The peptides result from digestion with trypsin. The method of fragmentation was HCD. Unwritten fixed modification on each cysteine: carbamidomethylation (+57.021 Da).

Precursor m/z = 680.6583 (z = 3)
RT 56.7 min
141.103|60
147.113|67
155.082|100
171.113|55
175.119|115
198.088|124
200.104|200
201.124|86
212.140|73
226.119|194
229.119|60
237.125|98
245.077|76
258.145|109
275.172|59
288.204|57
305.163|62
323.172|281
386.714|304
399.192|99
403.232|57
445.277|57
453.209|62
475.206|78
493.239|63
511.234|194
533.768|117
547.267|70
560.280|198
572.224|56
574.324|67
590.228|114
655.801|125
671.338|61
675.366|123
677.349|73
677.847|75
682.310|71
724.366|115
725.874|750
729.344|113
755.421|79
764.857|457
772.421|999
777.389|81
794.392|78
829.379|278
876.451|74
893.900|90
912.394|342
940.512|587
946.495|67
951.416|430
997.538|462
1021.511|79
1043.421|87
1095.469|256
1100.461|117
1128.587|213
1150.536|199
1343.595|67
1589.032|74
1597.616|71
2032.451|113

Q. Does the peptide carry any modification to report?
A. None.

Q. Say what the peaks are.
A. y1 +K 147.113, y2 +Q 275.172, y4 +AV 445.277, y5 +E 574.324, y6 +T 675.366, y7 +P 772.421, y7^2 386.714, y9 +PA 940.512, y10 +G 997.538, y11 +M 1128.587, y13^2 +PQ 677.349, y14^2 +P 725.874, b5 475.206, b6 +D 590.228, b9 +PPQ 912.394, b10 +M 1043.421, b11 +G 1100.461, y2-NH3 258.145, b3-H2O 198.088, b6-H2O 572.224, int(GP) 155.082, int(AV) 171.113, int(AQ) 200.104, int(PQ) 226.119, int(PPQ) 323.172, int(PPQMG) 511.234, y13^2 iso1 677.847

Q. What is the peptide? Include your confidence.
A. GSAQMDPPQMGPAPTEAVQK (99%)

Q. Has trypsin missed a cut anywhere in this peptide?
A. Zero missed sites.

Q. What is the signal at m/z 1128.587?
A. m/z 1128.587: y11, the last 11 residues (MGPAPTEAVQK), charge 1+.